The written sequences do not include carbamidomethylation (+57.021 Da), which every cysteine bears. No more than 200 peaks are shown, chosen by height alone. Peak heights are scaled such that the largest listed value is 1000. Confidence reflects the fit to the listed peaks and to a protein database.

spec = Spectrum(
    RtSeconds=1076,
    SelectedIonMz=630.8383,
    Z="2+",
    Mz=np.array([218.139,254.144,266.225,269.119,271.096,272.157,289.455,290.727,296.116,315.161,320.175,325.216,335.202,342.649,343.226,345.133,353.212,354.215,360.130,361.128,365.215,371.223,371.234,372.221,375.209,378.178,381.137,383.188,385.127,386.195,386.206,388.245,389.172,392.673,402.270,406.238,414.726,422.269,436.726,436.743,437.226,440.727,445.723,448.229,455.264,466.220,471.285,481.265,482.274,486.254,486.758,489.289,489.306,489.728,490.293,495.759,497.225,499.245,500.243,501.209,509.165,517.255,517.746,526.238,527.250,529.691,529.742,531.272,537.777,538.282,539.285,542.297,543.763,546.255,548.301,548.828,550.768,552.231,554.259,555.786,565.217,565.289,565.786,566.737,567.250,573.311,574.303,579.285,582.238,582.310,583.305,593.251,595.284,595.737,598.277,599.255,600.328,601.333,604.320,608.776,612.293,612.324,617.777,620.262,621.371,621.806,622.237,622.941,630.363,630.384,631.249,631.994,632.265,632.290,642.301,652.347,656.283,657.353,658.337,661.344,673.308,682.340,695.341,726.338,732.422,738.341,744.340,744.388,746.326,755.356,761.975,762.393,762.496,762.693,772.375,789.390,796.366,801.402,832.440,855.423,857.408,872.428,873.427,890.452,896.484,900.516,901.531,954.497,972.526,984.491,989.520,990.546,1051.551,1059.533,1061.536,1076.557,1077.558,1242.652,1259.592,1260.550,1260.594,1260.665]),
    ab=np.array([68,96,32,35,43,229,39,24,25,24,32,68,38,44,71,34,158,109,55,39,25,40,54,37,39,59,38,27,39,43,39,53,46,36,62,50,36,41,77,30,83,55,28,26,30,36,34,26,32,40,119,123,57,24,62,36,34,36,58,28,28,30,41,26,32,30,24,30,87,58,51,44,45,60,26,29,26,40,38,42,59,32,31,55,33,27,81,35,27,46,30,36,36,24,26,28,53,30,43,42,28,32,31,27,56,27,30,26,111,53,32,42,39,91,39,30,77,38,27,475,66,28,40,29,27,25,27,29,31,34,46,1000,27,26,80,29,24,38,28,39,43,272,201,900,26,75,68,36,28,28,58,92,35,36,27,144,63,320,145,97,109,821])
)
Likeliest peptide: LASVQTGDSLAAK
Posterior probability: 99%
Other contenders: none
Modifications: none
Elemental formula: C53H93N15O20
Error: -8.0 ppm
Cleavages seen: 9 of 12
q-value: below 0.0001
Observed mass: 1259.662 Da
Fragment annotation: 254.144 -> b3-H2O | 272.157 -> b3 | 353.212 -> b4-H2O | 371.234 -> b4 | 402.270 -> y4 | 436.726 -> y9-H2O++ | 437.226 -> y9-NH3++ | 445.723 -> y9++ | 471.285 -> y5-H2O | 481.265 -> b5-H2O | 486.254 -> y10-H2O++ | 486.758 -> y10-NH3++ | 489.306 -> y5 | 565.289 -> y12-H2O++ | 565.786 -> y12-H2O++ isotope | 574.303 -> y12++ | 582.310 -> b6-H2O | 583.305 -> b6-NH3 | 600.328 -> b6 | 601.333 -> b6 isotope | 604.320 -> y6 | 657.353 -> b7 | 661.344 -> y7 | 744.388 -> y8-H2O | 755.356 -> b8-NH3 | 762.393 -> y8 | 772.375 -> b8 | 872.428 -> y9-H2O | 873.427 -> y9-H2O isotope | 890.452 -> y9 | 954.497 -> b10-H2O | 989.520 -> y10 | 1059.533 -> y11-NH3 | 1076.557 -> y11 | 1077.558 -> y11 isotope | 1260.665 -> precursor

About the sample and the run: Digested with trypsin.